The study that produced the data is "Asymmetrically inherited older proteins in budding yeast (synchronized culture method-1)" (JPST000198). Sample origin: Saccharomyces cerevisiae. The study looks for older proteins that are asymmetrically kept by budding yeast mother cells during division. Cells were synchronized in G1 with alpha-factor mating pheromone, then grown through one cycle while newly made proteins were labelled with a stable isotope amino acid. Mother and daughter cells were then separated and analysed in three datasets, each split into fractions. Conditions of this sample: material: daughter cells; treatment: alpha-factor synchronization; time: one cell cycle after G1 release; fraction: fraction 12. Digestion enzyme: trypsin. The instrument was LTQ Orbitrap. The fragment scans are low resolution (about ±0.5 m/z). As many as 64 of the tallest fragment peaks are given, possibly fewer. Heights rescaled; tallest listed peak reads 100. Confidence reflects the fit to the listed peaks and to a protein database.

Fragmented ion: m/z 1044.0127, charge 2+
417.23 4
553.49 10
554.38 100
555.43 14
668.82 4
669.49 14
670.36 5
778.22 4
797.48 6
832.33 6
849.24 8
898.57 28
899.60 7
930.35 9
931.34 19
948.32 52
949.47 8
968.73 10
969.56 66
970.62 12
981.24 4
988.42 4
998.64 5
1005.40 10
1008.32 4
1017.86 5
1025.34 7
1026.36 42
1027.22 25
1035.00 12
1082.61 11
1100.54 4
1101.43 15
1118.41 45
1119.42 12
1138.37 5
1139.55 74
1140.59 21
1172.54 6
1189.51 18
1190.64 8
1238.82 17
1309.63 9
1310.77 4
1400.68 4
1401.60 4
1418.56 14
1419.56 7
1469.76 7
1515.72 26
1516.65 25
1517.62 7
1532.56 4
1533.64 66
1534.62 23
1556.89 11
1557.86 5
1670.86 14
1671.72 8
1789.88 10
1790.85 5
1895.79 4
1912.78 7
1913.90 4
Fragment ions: 1139.55 y9, 948.32 b9, 1140.59 y9 isotope, 1238.82 y10, 1670.86 b15, 1035.00 precursor-H2O++, 1309.63 y11, 930.35 b9-H2O or y16++, 849.24 b8, 949.47 b9 isotope, 1912.78 b17, 1913.90 b17 isotope, 1310.77 y11 isotope, 1008.32 y8, 778.22 b7, 1895.79 b17-NH3, 417.23 y3
Sequence: DLGIYTDAVMNEYKGKNR - about even, 45%; or VLEDSTIHIK(+4)DYEDDER(+6) - less likely, 15%
The evidence is split between these peptides.
Precursor neutral mass: 2086.011 Da